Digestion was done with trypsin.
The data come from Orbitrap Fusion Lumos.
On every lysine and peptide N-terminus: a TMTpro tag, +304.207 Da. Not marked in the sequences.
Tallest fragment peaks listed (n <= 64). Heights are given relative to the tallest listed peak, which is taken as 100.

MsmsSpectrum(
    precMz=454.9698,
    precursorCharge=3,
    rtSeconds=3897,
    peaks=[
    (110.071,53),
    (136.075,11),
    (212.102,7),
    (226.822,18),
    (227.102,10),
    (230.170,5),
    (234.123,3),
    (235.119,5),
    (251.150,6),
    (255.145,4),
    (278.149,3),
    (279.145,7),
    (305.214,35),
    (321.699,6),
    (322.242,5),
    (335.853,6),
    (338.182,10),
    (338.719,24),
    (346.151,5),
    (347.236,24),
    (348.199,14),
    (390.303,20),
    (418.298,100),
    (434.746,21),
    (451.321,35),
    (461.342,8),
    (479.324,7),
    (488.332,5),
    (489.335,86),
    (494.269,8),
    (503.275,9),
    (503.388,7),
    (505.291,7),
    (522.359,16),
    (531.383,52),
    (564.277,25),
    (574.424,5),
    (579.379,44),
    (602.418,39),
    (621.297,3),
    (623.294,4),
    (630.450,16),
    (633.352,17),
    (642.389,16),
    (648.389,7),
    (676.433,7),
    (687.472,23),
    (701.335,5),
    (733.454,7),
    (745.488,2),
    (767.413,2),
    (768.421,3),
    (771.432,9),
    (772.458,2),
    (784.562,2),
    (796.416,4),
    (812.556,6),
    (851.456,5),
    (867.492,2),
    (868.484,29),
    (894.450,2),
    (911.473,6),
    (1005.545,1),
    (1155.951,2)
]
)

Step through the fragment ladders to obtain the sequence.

The neutral mass of the precursor (m/z 454.9698, 3+) is 1361.888 Da.

Stepping through the y ions from the C-terminus, beginning from water plus a proton (19.018):
y1 451.321: +432.303 = K(+304.21)
y2 522.359: +71.038 = A
y3 579.379: +57.020 = G
y4 676.433: +97.054 = P
y5 733.454: +57.021 = G
Whole peptide (MH+) minus the last y ion: 629.44 = an unread stretch

Reading from the N-terminal end, the b series starts at a proton (1.007):
b1 418.298: +417.291 = L/I with the terminal +304.21
b2 531.383: +113.085 = L/I
b3 630.450: +99.067 = V
b4 687.472: +57.022 = G

The matched sequence, LIVGPGAK, has a theoretical mass of 1361.889 Da. These steps cannot tell L from I.

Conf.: 99%
Identified fragments: b1 = 418.298, b2 = 531.383, y3 = 579.379, tag ion = 305.214, y1 = 451.321, y4(2+) = 338.719, b4 = 687.472, a1 = 390.303, b3 = 630.450, y2 = 522.359, y4 = 676.433, int. GPG = 212.102, a2 = 503.388, y5 = 733.454